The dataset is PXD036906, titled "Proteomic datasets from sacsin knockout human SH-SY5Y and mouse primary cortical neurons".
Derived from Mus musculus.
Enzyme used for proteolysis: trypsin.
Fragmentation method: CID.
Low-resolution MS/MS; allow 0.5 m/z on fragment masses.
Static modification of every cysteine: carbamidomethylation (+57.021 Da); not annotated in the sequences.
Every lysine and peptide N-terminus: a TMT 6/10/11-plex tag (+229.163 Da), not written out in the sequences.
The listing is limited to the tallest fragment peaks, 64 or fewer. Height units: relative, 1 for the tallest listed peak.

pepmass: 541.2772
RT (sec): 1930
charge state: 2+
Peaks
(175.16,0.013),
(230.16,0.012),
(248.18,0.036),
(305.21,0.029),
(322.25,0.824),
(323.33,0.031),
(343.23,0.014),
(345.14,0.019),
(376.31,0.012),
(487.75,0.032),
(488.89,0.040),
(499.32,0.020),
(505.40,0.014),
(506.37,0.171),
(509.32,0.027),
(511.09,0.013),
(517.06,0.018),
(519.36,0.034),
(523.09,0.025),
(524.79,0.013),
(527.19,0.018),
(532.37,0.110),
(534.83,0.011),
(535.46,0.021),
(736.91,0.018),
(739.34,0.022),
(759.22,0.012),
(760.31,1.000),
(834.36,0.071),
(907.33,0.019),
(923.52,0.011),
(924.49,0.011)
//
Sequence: DTAQDFR
Chance of being right: 85%
Next best: none in contention
Share of listed intensity explained: 72% | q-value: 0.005 | Organism: Mus musculus | Precursor neutral mass: 1080.540 Da | Residues whose order the peaks leave open: D1-D5, F6-R7
Assigned peaks: y2-NH3+ 305.21, y2+ 322.25, precursor-H2O++ 532.37, b5+ 760.31